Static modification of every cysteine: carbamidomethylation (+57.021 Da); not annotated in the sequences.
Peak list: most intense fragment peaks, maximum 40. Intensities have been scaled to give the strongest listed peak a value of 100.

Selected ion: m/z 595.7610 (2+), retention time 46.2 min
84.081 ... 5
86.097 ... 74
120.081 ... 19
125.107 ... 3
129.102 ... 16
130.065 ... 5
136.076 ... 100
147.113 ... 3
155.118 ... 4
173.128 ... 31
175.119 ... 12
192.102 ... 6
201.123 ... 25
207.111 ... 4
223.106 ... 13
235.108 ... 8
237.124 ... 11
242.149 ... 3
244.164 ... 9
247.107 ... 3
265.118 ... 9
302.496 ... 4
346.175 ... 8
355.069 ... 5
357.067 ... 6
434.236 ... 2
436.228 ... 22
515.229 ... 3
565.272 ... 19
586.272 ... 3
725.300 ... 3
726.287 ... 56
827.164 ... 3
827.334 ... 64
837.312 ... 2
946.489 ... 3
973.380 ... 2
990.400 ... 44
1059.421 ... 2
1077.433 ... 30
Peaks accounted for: none made
Assignment: unidentified
Measured neutral mass: 1189.507 Da

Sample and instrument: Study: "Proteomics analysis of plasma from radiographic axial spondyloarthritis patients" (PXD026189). The sample under study is from Homo sapiens. The sample: material: depleted plasma; treatment: adalimumab; clinical group: axial spondyloarthritis, non-responder. Proteolytic enzyme: trypsin. The mass spectrometer was Q Exactive HF.